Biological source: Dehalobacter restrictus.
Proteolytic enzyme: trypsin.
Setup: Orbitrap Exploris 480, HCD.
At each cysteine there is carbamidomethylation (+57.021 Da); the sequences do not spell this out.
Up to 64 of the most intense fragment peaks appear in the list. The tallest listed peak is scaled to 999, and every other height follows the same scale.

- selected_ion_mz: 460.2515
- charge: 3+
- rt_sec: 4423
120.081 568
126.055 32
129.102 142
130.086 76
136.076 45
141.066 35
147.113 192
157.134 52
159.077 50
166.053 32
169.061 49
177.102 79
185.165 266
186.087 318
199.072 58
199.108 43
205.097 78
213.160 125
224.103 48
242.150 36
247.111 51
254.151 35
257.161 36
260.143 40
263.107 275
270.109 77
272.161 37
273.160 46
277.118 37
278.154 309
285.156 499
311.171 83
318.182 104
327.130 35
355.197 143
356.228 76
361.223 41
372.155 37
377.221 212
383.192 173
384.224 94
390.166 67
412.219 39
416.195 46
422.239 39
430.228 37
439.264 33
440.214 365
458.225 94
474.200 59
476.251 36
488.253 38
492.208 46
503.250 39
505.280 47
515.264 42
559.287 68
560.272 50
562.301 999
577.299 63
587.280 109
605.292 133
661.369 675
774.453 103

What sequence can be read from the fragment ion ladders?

The precursor sits at m/z 460.2515 with charge 3+, so the neutral mass is 1377.733 Da.

y series from the C-terminal end, starting value H2O + H+ (19.018):
y1 147.113: +128.095 = K
y2 278.154: +131.041 = M
y3 377.221: +99.067 = V
y4 505.280: +128.059 = Q
y5 562.301: +57.021 = G
y6 661.369: +99.068 = V
y7 774.453: +113.084 = L/I
Remainder from the last y ion to MH+: 604.29 = a gap that this step does not resolve

b series | from N-terminus | start H+ (1.007):
b? 458.225: +457.218 = a gap that this step does not resolve
b? 605.292: +147.067 = F

These singly charged ions give only part of the sequence: (457.218 Da)FLVGQVMK. I and L are not distinguished.

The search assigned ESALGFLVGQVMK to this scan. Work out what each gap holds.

457.218 Da is ESALG, whose residues add up to 457.217.
Whole peptide: calculated 1377.733 Da, measured 1377.733.

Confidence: 99%
Assigned peaks: 120.08 (imm(F)); 129.10 (y1-H2O+); 130.09 (y1-NH3+); 141.07 (internal-SA-H2O); 147.11 (y1+); 159.08 (internal-SA); 177.10 (internal-GF-CO); 185.17 (internal-LV-CO); 186.09 (internal-GQ); 199.07 (b2-H2O+); 205.10 (internal-GF); 213.16 (internal-LV); 242.15 (internal-ALG); 254.15 (internal-SAL-H2O); 260.14 (y2-H2O+); 270.11 (b3-H2O+); 272.16 (internal-SAL); 278.15 (y2+); 285.16 (internal-VGQ); 318.18 (internal-LGF); 377.22 (y3+); 383.19 (b4-H2O+); 384.22 (internal-VGQV); 416.20 (internal-GQVM); 430.23 (a5+); 440.21 (b5-H2O+); 458.23 (b5+); 488.25 (y4-NH3+); 505.28 (y4+); 562.30 (y5+); 577.30 (a6+); 587.28 (b6-H2O+); 605.29 (b6+); 661.37 (y6+); 774.45 (y7+)